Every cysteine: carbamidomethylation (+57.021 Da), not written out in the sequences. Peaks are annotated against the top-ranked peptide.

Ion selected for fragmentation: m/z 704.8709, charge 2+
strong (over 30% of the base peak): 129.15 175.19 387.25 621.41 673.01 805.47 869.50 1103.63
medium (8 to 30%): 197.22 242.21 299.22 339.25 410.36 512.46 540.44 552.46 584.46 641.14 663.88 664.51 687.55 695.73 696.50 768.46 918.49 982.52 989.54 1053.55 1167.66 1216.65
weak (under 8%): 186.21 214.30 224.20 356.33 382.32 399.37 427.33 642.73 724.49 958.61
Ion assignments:
y1 +R: 175.19
y3 +PD: 387.25
y5 +PH: 621.41
y6 +M(+15.99): 768.46
y7 +T: 869.50
y8 +L: 982.52
y9 +A: 1053.55
y10 +N: 1167.66
y10²⁺: 584.46
y11²⁺ +L: 641.14
b2 +KL: 242.21
b3 +N: 356.33
b4 +A: 427.33
b5 +L: 540.44
b2-H2O: 224.20
b3-NH3: 339.25
b4-NH3: 410.36
b11-H2O: 1216.65
a2: 214.30
a4: 399.37
a5: 512.46
p-H2O²⁺: 695.73
Top hit: KLNALTM(+15.99)PHPDR
Posterior probability: 0.99
Alternative assignments: none found
Modifications: oxidation on M7; Calculated monoisotopic mass: 1407.7293 Da; Precursor error: -1.4 ppm; Explained intensity: 47%; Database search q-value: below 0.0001; Precursor neutral mass: 1407.727 Da

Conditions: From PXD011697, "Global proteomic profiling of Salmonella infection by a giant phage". Proteolysis was carried out with trypsin. The spectra were recorded on Orbitrap Fusion Lumos. MS2 resolution: low (0.5 m/z tolerance).